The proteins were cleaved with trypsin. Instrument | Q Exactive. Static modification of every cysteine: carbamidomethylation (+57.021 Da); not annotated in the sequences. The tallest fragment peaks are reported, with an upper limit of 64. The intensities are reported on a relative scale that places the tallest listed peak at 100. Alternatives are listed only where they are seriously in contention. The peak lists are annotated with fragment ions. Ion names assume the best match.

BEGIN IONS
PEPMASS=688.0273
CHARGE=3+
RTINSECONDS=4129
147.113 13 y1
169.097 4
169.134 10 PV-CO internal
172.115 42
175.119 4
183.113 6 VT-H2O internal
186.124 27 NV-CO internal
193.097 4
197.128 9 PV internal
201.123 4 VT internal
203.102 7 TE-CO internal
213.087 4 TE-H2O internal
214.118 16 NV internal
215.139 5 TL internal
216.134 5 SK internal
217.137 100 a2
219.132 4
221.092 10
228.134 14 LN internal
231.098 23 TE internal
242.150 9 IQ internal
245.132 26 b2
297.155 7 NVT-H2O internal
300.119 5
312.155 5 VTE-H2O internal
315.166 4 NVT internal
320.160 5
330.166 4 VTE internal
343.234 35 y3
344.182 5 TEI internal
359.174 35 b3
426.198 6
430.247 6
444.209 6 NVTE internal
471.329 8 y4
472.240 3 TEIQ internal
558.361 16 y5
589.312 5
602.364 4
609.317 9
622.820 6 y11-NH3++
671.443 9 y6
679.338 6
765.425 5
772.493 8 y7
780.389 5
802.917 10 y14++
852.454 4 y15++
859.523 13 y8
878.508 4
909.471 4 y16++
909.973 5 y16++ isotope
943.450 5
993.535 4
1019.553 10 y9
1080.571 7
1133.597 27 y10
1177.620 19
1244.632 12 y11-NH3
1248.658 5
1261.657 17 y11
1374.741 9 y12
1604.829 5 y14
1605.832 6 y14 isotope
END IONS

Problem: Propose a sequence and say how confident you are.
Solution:
1. MLNVTEIQNCSTLSKPVK (99%)

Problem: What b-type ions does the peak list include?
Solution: b2 and b3.

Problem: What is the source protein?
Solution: Heme oxygenase (LOC127354161, A1YVV0), residues 225 to 242.

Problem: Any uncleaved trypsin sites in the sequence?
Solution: No missed sites.

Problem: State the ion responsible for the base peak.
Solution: The peak at m/z 217.137 belongs to a2, i.e. the first 2 residues (ML), charge 1+, minus CO.